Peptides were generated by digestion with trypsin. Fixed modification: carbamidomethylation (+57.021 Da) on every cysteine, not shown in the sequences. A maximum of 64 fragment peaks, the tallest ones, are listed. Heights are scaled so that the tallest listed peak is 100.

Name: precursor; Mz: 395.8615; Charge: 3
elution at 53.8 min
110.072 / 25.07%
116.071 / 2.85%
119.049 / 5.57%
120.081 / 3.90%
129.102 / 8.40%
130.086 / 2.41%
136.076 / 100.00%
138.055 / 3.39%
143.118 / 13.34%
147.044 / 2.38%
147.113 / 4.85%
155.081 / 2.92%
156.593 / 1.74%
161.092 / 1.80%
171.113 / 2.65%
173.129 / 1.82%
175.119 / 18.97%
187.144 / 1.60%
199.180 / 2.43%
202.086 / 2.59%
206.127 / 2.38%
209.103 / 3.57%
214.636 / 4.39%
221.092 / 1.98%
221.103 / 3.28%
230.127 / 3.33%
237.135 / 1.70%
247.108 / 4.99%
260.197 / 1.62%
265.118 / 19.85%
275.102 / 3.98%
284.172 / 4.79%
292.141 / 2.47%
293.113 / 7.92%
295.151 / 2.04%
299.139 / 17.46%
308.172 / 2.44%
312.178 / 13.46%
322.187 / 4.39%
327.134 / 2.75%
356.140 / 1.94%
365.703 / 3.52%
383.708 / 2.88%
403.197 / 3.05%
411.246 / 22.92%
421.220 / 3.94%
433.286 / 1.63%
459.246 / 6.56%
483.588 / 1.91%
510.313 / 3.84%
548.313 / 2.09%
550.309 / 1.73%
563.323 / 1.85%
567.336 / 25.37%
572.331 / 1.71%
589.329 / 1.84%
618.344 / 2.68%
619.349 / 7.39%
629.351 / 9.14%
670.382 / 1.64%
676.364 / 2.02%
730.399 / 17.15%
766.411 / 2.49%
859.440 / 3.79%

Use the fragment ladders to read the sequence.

The precursor has m/z 395.8615 and charge 3+, which gives a neutral mass of 1184.563 Da.

y series read C-terminus first; origin at water plus a proton (19.018):
y1 175.119: +156.101 = R
y2 312.178: +137.059 = H
y3 411.246: +99.068 = V
y4 510.313: +99.067 = V
y5 567.336: +57.023 = G
y6 730.399: +163.063 = Y
y7 859.440: +129.041 = E
Interval from the last y ion to the full peptide (MH+): 326.13 = possibly Y + Y

Combined: {326.13}EYGVVHR. These steps give only the mass of each gap.

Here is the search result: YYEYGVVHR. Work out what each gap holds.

326.13 Da is YY, whose residues add up to 326.127.
Total: 1184.561 Da calculated, 1184.563 Da from the precursor.

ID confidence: firm, 99%
Peak annotations: 136.076 (immonium Y), 567.336 (y5), 110.072 (immonium H), 411.246 (y3), 265.118 (int YE-CO), 175.119 (y1), 299.139 (a2), 730.399 (y6), 312.178 (y2), 293.113 (int YE), 284.172 (y5²⁺), 275.102 (int YE-H2O), 421.220 (y7-H2O²⁺), 510.313 (y4), 859.440 (y7), 365.703 (y6²⁺), 327.134 (b2), 206.127 (y3²⁺), 295.151 (y2-NH3), 221.092 (int YG), 156.593 (y2²⁺), 550.309 (y5-NH3), 237.135 (int VH)